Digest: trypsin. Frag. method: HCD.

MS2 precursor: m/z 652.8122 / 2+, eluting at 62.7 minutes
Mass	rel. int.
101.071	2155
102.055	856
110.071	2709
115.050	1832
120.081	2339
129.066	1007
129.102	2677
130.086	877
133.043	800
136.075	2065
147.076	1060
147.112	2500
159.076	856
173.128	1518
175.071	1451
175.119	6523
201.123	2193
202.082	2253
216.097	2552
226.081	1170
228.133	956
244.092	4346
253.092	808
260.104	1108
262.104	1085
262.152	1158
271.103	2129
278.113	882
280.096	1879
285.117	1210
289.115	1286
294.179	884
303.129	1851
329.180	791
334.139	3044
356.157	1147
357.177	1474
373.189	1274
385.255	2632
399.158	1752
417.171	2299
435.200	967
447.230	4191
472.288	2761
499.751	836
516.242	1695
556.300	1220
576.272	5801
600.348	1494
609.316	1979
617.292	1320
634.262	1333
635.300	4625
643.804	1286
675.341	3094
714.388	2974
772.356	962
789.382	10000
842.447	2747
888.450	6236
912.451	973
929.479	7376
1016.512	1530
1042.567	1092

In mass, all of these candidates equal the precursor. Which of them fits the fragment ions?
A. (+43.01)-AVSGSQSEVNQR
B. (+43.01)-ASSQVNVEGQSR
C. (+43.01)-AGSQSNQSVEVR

B

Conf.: very high, 99%
Labelled peaks:
- 101.071: Q immonium
- 102.055: E immonium
- 115.050: b1
- 147.076: internal-SS-CO
- 175.071: internal-SS
- 175.119: y1
- 202.082: b2
- 216.097: internal-SQ
- 228.133: internal-QV
- 262.152: y2
- 271.103: b3-H2O
- 285.117: internal-SSQ-H2O
- 289.115: b3
- 303.129: internal-SSQ
- 399.158: b4-H2O
- 417.171: b4
- 447.230: y4
- 499.751: y9-H2O²⁺
- 516.242: b5
- 576.272: y5
- 643.804: parent-H2O²⁺
- 675.341: y6
- 772.356: y7-NH3
- 789.382: y7
- 888.450: y8
- 1016.512: y9